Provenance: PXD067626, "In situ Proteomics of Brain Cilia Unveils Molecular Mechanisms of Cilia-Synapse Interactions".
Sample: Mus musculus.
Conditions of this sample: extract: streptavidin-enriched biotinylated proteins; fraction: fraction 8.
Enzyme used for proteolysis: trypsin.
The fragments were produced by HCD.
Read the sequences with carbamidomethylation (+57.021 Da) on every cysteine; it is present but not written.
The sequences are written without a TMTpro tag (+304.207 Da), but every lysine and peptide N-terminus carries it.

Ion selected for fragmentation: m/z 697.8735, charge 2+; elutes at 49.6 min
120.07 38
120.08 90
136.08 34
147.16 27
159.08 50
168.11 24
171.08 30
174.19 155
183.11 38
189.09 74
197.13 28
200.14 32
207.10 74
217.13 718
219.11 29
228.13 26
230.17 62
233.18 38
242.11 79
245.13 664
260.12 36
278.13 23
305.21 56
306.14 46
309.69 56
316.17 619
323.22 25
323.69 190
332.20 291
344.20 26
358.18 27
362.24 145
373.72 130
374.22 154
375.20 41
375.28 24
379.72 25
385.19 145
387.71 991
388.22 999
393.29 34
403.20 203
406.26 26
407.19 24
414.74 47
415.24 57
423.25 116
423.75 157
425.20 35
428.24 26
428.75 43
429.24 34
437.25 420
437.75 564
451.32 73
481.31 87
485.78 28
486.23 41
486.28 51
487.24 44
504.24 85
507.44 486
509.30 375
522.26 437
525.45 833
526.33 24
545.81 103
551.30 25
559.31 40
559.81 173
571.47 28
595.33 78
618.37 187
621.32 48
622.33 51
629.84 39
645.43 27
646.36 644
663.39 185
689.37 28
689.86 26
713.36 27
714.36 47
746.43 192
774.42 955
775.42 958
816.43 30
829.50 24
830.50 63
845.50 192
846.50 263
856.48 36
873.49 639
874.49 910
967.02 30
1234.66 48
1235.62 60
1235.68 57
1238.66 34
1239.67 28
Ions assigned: 120.07 [y1], 207.10 [y2], 278.13 [y3], 425.20 [y4], 522.26 [y5], 621.32 [y6], 362.24 [b1], 509.30 [b2], 646.36 [b3], 774.42 [b4], 873.49 [b5], 437.25 [b5 2+], 485.78 [b6 2+], 559.31 [b7 2+], 189.09 [y2-H2O], 260.12 [y3-H2O], 407.19 [y4-H2O], 504.24 [y5-H2O], 428.24 [b5-H2O 2+], 481.31 [a2], 618.37 [a3], 746.43 [a4], 845.50 [a5], 306.14 [int. FAS], 316.17 [int. PFA], 344.20 [int. VPF], 403.20 [int. PFAS], 120.08 [imm. F], 305.21 [whole tag], 775.42 [b4 isotope]
Likeliest peptide: GFHQVPFAST, firm, 99%
Calculated mass: 1393.7315 Da; Intensity explained: 40%; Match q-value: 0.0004; Protein's organism: Mus musculus; Specificity: one end was not made by the enzyme; Order taken from the database: none